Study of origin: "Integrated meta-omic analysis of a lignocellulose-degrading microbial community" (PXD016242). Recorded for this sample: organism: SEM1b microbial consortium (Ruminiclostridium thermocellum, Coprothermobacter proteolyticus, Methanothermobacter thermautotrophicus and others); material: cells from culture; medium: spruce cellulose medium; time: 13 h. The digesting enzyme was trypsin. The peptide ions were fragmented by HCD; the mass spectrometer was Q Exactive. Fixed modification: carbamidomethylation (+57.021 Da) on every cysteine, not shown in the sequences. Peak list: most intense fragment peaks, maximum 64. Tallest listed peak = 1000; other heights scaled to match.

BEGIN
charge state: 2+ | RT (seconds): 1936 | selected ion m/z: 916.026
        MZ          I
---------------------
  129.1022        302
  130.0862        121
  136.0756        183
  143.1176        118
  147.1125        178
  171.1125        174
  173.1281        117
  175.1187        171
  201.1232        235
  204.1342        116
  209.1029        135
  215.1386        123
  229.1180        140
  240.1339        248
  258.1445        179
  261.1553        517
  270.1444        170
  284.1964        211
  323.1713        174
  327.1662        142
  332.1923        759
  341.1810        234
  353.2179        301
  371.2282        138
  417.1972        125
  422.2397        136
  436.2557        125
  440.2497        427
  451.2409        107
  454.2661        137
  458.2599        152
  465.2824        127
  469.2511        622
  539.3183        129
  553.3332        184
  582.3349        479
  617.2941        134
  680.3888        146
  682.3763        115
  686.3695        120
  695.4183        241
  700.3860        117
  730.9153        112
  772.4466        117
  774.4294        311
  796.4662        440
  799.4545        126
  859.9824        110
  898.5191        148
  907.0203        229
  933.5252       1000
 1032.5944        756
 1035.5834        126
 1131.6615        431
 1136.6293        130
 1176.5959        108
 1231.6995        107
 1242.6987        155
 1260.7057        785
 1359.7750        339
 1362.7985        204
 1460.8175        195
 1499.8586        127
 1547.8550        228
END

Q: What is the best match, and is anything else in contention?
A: {"LGISTVEVVHTILHAGGK": "99%"}

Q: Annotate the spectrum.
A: 933.53 is y9+; 1260.71 is y12+; 332.19 is y4+; 1032.59 is y10+; 469.25 is y5+; 261.16 is y3+; 582.33 is y6+; 796.47 is y8+; 1131.66 is y11+; 1359.78 is y13+; 774.43 is y15++; 129.10 is y1-H2O+; 353.22 is b4-H2O+; 240.13 is internal-GIS-H2O; 695.42 is y7+; 201.12 is internal-IS; 907.02 is p-H2O++; 1547.86 is y15+; 284.20 is b3+; 1362.80 is b13+; 1460.82 is y14+; 553.33 is b6-H2O+; 258.14 is internal-GIS; 147.11 is y1+; 171.11 is b2+; 1242.70 is y12-H2O+; 458.26 is y9-H2O++; 898.52 is b9+; 680.39 is y13++; 229.12 is internal-VE; 371.23 is b4+; 454.27 is b5-H2O+; 209.10 is internal-HA; 1136.63 is b11+; 1499.86 is b14+; 465.28 is internal-HTIL; 1035.58 is b10+; 799.45 is b8+; 417.20 is internal-STVE; 215.14 is internal-TI; 130.09 is y1-NH3+; 143.12 is a2+; 700.39 is b7+; 173.13 is internal-IS-CO; 204.13 is y2+; 682.38 is b7-H2O+; 730.92 is y14++; 1231.70 is b12-H2O+

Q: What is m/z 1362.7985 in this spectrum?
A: m/z: 1362.7985 | Ion: b13+ | Description: the first 13 residues (LGISTVEVVHTIL), charge 1+